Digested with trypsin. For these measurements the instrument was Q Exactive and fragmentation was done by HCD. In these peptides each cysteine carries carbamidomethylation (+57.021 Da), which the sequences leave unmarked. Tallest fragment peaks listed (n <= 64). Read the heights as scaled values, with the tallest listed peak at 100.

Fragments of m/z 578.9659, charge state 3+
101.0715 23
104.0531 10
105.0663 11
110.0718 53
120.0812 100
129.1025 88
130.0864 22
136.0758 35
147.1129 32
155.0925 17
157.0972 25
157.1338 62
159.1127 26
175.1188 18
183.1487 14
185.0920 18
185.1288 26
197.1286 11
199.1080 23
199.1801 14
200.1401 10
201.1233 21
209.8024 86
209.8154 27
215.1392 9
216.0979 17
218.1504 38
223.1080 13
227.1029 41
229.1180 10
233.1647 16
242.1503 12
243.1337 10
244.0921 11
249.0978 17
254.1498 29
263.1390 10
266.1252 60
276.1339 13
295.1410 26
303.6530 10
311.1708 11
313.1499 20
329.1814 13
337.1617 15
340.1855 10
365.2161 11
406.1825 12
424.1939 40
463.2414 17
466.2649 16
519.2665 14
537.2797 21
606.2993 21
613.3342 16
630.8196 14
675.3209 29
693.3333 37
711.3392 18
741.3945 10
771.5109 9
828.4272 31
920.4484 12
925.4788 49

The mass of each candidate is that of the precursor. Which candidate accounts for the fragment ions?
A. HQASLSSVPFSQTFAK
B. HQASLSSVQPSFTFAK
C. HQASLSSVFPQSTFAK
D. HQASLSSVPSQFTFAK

Selected: D, HQASLSSVPSQFTFAK.

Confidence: 99%
Peak identities:
147.1129: y1 +K
218.1504: y2 +A
365.2161: y3 +F
466.2649: y4 +T
613.3342: y5 +F
741.3945: y6 +Q
828.4272: y7 +S
925.4788: y8 +P
463.2414: y8++
266.1252: b2 +HQ
337.1617: b3 +A
424.1939: b4 +S
537.2797: b5 +L
711.3392: b7 +SS
129.1025: y1-H2O
130.0864: y1-NH3
200.1401: y2-H2O
201.1233: y2-NH3
249.0978: b2-NH3
406.1825: b4-H2O
519.2665: b5-H2O
606.2993: b6-H2O
303.6530: b6-H2O++
693.3333: b7-H2O
157.0972: PS-CO internal
185.0920: PS internal
197.1286: VP internal
216.0979: SQ internal
276.1339: QF internal
295.1410: PSQ-H2O internal
313.1499: PSQ internal
101.0715: imm(Q)
110.0718: imm(H)
120.0812: imm(F)